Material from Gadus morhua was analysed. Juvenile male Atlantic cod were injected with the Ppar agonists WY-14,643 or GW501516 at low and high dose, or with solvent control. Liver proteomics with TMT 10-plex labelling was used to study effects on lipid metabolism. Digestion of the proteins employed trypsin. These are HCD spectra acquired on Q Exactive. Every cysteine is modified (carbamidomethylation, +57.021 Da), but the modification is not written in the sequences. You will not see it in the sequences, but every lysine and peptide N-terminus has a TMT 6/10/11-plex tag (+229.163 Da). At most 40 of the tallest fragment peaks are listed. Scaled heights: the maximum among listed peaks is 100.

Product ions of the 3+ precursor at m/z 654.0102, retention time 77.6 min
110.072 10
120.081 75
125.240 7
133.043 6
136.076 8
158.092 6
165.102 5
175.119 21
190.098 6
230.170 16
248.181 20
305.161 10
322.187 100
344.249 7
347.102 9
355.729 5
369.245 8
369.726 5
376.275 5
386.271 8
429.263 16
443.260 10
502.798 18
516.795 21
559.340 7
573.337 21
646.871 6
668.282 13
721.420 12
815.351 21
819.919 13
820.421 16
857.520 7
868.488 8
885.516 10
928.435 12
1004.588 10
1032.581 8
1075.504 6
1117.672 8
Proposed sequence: RPPSAFFLFCADFR - 99%
PTMs: only the fixed ones; Formula: C90[13C]4H135N22[15N]O21S; Monoisotopic mass: 1959.0028 Da; Matched intensity: 78%; Source protein: High mobility group box 1b (LOC115561521, A0A8C5F6X9)
Identified fragments: y1 = 175.119, y2 = 322.187, y5 = 668.282, y6 = 815.351, y7 = 928.435, y8 = 1075.504, b1 = 386.271, b5^2 = 369.726, b6 = 885.516, b6^2 = 443.260, b7 = 1032.581, b7^2 = 516.795, b8^2 = 573.337, b9^2 = 646.871, b12^2 = 819.919, y1-17 = 158.092, y2-17 = 305.161, b5-17 = 721.420, b6-17 = 868.488, a6 = 857.520, a7 = 1004.588, int(CAD) = 347.102, F immonium = 120.081, C(cam) immonium = 133.043, intact tag = 230.170, b12^2 isotope = 820.421